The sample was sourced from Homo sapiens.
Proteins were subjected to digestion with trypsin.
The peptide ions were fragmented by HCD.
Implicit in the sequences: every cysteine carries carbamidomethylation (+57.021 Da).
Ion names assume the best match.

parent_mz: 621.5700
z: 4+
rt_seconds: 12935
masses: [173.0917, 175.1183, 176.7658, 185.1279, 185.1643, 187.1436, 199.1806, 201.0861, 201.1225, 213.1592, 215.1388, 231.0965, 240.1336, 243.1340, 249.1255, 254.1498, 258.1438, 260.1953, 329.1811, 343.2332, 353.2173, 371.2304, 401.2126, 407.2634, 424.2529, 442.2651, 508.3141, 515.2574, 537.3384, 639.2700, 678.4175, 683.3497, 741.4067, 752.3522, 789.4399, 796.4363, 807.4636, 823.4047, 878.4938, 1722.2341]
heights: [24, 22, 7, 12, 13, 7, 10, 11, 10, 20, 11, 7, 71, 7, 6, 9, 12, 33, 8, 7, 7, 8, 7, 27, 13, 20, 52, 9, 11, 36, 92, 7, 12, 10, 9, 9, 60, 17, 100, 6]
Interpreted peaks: 260.1953 y2 +IK | 407.2634 y3 +F | 508.3141 y4 +T | 678.4175 y6 +GI | 807.4636 y7 +E | 878.4938 y8 +A | 258.1438 b3 +GTV | 371.2304 b4 +L | 442.2651 b5 +A | 789.4399 y7-H2O | 240.1336 b3-H2O | 353.2173 b4-H2O | 424.2529 b5-H2O | 537.3384 b6-H2O | 343.2332 a4 | 173.0917 internal-AE-CO | 185.1279 internal-LA | 185.1643 internal-VL-CO | 187.1436 internal-LT-CO | 201.0861 internal-AE | 201.1225 internal-TV | 213.1592 internal-VL | 215.1388 internal-LT | 231.0965 internal-TE
Potential peptides:
1) GTVLALTEN[Deamidated]NFDDTIAEGITFIK - 40%
2) GTVLALTENN[Deamidated]FDDTIAEGITFIK - 40%
3) GTVLALTENNFDDTIAEGITFIK picked at isotope +1 - 5%
Protein match: Thioredoxin domain-containing protein 5 (TXNDC5, Q8NBS9); Organism: Homo sapiens